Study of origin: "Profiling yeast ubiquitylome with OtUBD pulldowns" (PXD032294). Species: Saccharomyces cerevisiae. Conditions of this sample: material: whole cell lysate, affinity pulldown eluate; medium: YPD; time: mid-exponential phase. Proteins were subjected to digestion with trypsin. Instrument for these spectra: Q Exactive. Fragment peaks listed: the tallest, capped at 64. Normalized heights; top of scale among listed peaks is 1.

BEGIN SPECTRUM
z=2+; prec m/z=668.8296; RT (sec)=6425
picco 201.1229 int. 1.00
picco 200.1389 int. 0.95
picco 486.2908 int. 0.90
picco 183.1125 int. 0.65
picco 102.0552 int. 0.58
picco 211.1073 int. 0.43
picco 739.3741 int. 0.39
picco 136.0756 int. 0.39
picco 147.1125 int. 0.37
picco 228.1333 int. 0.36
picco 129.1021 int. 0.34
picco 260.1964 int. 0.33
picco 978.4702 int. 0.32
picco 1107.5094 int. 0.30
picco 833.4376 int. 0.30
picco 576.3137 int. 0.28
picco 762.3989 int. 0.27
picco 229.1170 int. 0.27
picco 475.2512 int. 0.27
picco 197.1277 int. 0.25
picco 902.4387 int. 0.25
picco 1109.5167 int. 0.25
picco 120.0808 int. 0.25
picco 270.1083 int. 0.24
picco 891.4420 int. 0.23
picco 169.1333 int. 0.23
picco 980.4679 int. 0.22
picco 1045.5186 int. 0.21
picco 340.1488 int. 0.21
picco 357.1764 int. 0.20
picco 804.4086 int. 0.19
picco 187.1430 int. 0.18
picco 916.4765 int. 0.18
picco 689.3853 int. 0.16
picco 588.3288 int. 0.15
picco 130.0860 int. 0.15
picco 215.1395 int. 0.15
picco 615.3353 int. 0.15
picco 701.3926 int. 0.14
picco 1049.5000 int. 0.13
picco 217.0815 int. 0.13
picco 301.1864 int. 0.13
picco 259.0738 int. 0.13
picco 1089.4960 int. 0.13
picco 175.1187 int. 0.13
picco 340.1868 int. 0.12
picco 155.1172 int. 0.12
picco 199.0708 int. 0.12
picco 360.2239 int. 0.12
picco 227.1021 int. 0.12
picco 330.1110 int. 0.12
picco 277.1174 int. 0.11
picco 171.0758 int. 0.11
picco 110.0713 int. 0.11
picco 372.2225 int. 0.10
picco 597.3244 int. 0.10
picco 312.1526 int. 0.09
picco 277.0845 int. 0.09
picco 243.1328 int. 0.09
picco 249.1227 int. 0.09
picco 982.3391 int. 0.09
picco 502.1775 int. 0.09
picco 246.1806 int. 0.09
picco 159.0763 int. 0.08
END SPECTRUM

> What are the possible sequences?
1. NLEM(ox)AFEPEIK - 99%

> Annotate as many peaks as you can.
147.1125: y1, 260.1964: y2, 486.2908: y4, 615.3353: y5, 762.3989: y6, 833.4376: y7, 980.4679: y8, 1109.5167: y9, 228.1333: b2, 357.1764: b3, 129.1021: y1-H2O, 130.0860: y1-NH3, 597.3244: y5-H2O, 916.4765: y8-CH4SO, 1045.5186: y9-CH4SO, 211.1073: b2-NH3, 340.1488: b3-NH3, 200.1389: a2, 340.1868: int. PEI, 102.0552: E immonium, 120.0808: F immonium

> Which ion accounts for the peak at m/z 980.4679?
That peak, m/z 980.4679, is y8: the last 8 residues (MAFEPEIK), charge 1+.

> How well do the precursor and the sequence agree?
Since the calculated m/z is 668.8263, the error works out to +4.9 ppm.